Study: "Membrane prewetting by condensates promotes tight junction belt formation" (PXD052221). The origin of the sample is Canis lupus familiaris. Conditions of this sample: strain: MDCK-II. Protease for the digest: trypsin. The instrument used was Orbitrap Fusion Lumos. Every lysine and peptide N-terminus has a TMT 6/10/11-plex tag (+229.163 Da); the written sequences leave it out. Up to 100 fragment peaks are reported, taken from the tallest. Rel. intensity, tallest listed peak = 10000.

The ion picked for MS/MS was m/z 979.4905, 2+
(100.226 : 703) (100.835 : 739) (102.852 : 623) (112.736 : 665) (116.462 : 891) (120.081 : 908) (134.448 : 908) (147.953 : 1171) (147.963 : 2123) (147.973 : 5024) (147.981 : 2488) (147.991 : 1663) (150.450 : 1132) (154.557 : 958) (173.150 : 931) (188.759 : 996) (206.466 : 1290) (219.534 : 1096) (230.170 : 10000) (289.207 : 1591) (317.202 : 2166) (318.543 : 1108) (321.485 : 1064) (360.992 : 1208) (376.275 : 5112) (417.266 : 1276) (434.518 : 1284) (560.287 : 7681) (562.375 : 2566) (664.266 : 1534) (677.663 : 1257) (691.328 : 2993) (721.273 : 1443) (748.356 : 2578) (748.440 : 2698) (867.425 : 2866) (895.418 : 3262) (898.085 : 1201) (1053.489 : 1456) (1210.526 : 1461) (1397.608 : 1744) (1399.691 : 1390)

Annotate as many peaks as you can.
120.081 -> immonium F | 230.170 -> intact tag | 289.207 -> a1 | 317.202 -> b1 | 376.275 -> y1 | 417.266 -> a2 | 560.287 -> b3 | 562.375 -> y3 | 691.328 -> b4 | 748.356 -> b5 | 748.440 -> y5 | 867.425 -> a6 | 895.418 -> b6

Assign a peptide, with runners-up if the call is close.
SQDMGFWEGESVK - very strong, 99%

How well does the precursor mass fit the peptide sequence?
m/z calculated: 979.4901. Resulting error: +0.4 ppm.

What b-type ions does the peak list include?
b1, b3, b4, b5 and b6.